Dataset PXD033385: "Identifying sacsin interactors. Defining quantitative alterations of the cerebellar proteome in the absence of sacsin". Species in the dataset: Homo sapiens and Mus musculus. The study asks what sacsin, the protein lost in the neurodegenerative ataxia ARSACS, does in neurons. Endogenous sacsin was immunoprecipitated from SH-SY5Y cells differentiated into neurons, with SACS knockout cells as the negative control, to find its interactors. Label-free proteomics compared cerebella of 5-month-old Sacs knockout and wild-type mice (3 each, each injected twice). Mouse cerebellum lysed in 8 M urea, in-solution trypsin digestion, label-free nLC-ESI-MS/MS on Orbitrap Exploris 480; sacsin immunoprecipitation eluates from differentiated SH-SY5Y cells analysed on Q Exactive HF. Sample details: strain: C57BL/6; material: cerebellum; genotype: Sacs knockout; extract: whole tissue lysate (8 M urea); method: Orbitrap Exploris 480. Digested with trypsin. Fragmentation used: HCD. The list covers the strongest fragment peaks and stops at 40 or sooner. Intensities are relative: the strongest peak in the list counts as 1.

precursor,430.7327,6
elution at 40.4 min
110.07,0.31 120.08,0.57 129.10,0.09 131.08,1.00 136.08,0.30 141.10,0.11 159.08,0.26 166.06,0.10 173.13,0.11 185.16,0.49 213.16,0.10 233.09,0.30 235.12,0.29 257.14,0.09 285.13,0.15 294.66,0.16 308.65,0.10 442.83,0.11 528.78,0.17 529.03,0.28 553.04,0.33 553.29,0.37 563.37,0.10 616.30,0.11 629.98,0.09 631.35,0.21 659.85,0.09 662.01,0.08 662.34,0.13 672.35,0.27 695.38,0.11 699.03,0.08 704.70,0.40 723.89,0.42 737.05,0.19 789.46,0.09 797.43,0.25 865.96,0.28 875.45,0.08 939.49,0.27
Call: VLSAPPHFHFGQTNRTPEFLRK [very strong, 99%]
Formula: C119H179N35O30
Monoisotopic mass: 2578.3557 Da
Error: -1.2 ppm
Intensity explained: 67%
Observed mass: 2578.353 Da
Fragment ions: immonium H at 110.07; immonium F at 120.08; y1-H2O at 129.10; internal SA-CO at 131.08; internal SA at 159.08; a2 at 185.16; b2 at 213.16; internal PH at 235.12; internal HF-CO at 257.14; internal HF at 285.13; y4 at 563.37; internal PPHFH at 616.30; y10++ at 631.35; y16+++ at 672.35; y11++ at 695.38; y17+++ at 704.70; y12++ at 723.89; y18+++ at 737.05; y6 at 789.46; y13++ at 797.43; y14++ at 865.96; y15++ at 939.49